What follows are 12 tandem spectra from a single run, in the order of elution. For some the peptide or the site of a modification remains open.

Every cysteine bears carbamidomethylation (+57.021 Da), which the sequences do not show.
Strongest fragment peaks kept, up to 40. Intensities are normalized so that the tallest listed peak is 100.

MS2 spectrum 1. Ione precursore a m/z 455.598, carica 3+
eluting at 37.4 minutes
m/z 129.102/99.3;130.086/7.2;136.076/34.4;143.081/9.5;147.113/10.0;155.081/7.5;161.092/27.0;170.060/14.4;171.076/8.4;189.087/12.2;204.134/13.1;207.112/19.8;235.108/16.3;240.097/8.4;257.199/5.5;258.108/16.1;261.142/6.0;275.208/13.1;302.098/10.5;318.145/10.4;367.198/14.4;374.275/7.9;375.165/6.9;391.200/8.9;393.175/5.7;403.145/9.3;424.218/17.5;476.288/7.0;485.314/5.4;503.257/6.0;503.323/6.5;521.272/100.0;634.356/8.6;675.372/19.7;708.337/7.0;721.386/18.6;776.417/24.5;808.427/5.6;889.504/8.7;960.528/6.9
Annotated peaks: 147.113 y1 | 275.208 y2 | 374.275 y3 | 503.323 y4 | 675.372 y6 | 776.417 y7 | 889.504 y8 | 960.528 y9 | 476.288 b4 | 129.102 y1-H2O | 130.086 y1-NH3 | 257.199 y2-H2O | 485.314 y4-H2O | 302.098 int(GDE) | 403.145 int(TGDE) | 136.076 imm. Y
First choice: LKYALTGDEVKK
Estimated confidence: very high

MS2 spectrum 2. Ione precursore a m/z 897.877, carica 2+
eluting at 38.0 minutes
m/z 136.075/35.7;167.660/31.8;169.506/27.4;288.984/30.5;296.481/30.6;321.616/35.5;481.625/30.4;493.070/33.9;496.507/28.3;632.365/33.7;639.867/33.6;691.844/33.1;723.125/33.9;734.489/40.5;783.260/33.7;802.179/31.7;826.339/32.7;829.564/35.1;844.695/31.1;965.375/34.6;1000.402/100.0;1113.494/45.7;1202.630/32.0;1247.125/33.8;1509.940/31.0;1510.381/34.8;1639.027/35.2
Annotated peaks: 826.339 y8 | 1000.402 y10 | 1113.494 y11 | 136.075 imm. Y
First choice: DAYGTSSLSSSSNSGSCK
Estimated confidence: low

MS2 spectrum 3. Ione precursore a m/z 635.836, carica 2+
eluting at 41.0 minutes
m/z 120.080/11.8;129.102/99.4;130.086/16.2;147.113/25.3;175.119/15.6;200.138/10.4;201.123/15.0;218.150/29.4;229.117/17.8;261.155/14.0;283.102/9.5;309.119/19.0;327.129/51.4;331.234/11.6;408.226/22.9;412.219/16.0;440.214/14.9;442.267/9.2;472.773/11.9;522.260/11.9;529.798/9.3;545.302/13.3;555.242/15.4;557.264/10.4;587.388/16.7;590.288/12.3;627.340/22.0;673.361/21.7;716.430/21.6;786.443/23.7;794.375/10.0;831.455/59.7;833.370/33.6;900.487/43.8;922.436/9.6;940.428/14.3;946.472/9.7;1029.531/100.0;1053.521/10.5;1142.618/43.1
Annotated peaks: 147.113 y1 | 218.150 y2 | 331.234 y3 | 587.388 y5 | 716.430 y6 | 831.455 y7 | 472.773 y8^2 | 529.798 y9^2 | 327.129 b3 | 440.214 b4 | 555.242 b5 | 940.428 b8 | 1053.521 b9 | 129.102 y1-H2O | 130.086 y1-NH3 | 200.138 y2-H2O | 201.123 y2-NH3 | 442.267 y4-NH3 | 1142.618 y10-NH3 | 309.119 b3-H2O | 794.375 b7-H2O | 922.436 b8-H2O | 412.219 a4 | 229.117 int(LD)
First choice: (-17.03)-QTNLDEKQLAK
Estimated confidence: very high

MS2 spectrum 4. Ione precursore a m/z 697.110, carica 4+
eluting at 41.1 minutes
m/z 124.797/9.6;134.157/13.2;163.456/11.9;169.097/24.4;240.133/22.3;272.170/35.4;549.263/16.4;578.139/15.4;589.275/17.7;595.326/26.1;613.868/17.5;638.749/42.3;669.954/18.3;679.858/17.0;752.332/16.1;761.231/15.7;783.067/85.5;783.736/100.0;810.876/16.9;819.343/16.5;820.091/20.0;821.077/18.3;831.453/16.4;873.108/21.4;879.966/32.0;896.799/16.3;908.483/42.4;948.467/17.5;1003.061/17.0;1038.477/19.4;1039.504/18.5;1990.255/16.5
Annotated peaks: 272.170 y2 | 595.326 y5 | 831.453 y16^2 | 879.966 y17^2 | 908.483 y18^2 | 783.067 y23^3 | 873.108 y26^3 | 169.097 b2 | 240.133 b3 | 549.263 int(PGPAEP) | 589.275 int(PPAEHG)
First choice: APAAQPPAEHGPPPPRPAPGPAEPPEPR
Estimated confidence: high

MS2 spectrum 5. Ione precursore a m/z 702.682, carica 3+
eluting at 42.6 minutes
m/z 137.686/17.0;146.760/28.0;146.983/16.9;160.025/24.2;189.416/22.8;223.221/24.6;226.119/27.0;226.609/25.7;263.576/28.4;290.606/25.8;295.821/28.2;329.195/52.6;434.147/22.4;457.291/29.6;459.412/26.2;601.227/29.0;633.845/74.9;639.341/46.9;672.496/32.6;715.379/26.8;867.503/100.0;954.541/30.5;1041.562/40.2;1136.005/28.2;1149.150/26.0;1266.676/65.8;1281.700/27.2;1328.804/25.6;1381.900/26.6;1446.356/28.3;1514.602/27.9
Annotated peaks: 329.195 y3 | 457.291 y4 | 867.503 y8 | 954.541 y9 | 1041.562 y10 | 1266.676 y12 | 633.845 y12^2 | 715.379 y13^2 | 226.119 int(PQ)
First choice: LATGSCSYPQSSPALEKPGR
Estimated confidence: high

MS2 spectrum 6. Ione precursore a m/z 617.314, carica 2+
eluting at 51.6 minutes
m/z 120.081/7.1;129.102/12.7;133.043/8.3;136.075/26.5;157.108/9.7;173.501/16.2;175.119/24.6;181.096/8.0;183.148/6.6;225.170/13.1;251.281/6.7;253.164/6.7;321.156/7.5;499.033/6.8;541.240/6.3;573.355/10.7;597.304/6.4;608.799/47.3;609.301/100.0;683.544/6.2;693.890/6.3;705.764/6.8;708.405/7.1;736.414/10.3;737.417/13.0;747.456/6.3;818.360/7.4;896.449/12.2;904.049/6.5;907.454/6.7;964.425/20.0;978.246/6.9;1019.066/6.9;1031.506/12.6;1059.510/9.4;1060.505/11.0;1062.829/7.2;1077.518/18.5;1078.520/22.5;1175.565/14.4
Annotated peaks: 175.119 y1 | 964.425 y7 | 1077.518 y8 | 573.355 b5 | 736.414 b6 | 896.449 b7 | 1059.510 b8 | 157.108 y1-H2O | 321.156 y2-NH3 | 253.164 b2-NH3 | 1031.506 a8 | 608.799 parent-NH3^2 | 120.081 imm. F | 133.043 imm. C(cam) | 136.075 imm. Y | 1060.505 b8 isotope | 1078.520 y8 isotope
First choice: RLFGVYCYR
Estimated confidence: very high

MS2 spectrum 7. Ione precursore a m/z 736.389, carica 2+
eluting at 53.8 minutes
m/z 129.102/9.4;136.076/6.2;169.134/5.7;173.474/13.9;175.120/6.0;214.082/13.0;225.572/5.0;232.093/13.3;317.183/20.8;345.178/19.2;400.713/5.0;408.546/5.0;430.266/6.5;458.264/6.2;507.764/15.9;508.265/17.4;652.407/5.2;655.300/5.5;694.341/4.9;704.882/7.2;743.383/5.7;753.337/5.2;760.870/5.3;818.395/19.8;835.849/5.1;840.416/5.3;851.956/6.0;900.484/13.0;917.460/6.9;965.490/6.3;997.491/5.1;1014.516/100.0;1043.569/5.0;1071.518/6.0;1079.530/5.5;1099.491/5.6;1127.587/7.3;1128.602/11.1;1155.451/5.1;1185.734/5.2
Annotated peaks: 175.120 y1 | 818.395 y7 | 917.460 y8 | 1014.516 y9 | 507.764 y9^2 | 1127.587 y10 | 232.093 b3 | 345.178 b4 | 458.264 b5 | 997.491 y9-NH3 | 214.082 b3-H2O | 317.183 a4 | 430.266 a5 | 508.265 y9^2 isotope
First choice: SSGLLPVGQQVCAR
Estimated confidence: high

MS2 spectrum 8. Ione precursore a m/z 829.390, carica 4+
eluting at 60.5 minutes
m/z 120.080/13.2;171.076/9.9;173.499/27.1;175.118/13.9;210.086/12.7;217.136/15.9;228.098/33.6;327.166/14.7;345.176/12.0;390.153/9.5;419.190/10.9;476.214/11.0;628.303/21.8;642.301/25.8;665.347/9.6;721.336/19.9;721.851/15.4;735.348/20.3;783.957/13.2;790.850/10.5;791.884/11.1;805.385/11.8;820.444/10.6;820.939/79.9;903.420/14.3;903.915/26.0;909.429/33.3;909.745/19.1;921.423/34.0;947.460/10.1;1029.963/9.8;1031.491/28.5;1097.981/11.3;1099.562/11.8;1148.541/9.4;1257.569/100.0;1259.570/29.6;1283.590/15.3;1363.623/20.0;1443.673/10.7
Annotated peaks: 175.118 y1 | 805.385 y6 | 1031.491 y8 | 1257.569 y10 | 1443.673 y11 | 790.850 y12^2 | 903.420 y14^2 | 1097.981 y17^2 | 1363.623 y22^2 | 909.429 y22^3 | 345.176 b4 | 476.214 b5 | 228.098 b3-H2O | 327.166 b4-H2O | 390.153 int(HHD) | 419.190 int(PSYA) | 120.080 imm. F | 903.915 y14^2 isotope
First choice: GSTVMIPSYALHHDPQHWPEPEEFQPER
Estimated confidence: high

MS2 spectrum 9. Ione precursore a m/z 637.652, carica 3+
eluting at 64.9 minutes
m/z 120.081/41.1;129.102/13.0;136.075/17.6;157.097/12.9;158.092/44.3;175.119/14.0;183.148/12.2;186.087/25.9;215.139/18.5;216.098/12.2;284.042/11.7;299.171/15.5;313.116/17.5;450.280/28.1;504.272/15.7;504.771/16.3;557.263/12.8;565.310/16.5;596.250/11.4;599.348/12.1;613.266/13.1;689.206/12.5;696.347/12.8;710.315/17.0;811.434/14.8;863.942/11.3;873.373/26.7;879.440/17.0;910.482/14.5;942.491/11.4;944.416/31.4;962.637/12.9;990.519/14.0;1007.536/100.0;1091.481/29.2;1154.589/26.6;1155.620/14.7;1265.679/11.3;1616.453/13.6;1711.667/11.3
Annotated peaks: 450.280 y3 | 565.310 y4 | 696.347 y5 | 910.482 y7 | 1007.536 y8 | 504.272 y8^2 | 1154.589 y9 | 186.087 b2 | 299.171 b3 | 129.102 y1-H2O | 990.519 y8-NH3 | 158.092 a2 | 215.139 int(TI) | 216.098 int(SQ) | 120.081 imm. F | 504.771 y8^2 isotope
First choice: NALENSQFPTIMDFRK
Estimated confidence: very high

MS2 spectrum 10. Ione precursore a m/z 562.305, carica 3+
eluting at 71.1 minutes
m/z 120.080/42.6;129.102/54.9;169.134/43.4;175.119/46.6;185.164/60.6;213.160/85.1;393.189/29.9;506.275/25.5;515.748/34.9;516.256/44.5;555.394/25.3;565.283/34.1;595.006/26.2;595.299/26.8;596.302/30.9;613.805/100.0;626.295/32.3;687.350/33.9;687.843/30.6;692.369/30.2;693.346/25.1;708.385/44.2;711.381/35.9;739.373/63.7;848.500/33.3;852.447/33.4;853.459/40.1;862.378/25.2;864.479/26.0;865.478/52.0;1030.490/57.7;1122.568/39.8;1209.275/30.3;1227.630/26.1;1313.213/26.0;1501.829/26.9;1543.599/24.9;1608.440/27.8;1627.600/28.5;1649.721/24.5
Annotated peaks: 175.119 y1 | 393.189 y3 | 506.275 y4 | 1030.490 y9 | 515.748 y9^2 | 565.283 y10^2 | 613.805 y11^2 | 687.350 y12^2 | 213.160 b2 | 185.164 a2 | 120.080 imm. F
First choice: VLVFPVGGSHWLSMR
Estimated confidence: very high

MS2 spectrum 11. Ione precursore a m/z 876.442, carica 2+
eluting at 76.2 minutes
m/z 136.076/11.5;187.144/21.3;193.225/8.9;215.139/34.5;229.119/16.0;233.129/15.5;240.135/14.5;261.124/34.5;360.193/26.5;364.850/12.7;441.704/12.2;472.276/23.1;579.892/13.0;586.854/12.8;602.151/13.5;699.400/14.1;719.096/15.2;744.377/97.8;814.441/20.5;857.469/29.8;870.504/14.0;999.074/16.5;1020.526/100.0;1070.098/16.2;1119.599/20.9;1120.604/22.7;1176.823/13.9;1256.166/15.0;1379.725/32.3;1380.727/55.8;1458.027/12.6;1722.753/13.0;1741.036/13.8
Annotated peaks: 744.377 y7 | 857.469 y8 | 1020.526 y9 | 1119.599 y10 | 1379.725 y12 | 240.135 b3-H2O | 360.193 int(PYV) | 136.076 imm. Y | 1120.604 y10 isotope
First choice: GSIDPYVYLPFGNGPR
Estimated confidence: high

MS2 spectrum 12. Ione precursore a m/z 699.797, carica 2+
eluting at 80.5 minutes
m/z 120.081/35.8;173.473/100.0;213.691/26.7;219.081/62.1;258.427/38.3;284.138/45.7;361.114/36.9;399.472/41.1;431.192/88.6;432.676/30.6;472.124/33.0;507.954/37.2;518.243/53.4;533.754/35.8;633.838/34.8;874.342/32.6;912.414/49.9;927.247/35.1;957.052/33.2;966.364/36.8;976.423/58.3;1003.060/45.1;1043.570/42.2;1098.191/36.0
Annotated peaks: 431.192 y3 | 976.423 y8 | 219.081 b2 | 120.081 imm. F
First choice: M(+15.99)AGFPPGM(+15.99)FPWE
Estimated confidence: high

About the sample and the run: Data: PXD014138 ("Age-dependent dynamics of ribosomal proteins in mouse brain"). Species sampled: Mus musculus. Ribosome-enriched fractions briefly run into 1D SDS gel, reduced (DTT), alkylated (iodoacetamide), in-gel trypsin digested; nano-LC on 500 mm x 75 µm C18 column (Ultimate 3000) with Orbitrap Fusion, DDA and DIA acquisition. Sample details: strain: CD-1 IGS. Peptides were produced with trypsin as the protease. What were the spectra measured on? Orbitrap Fusion.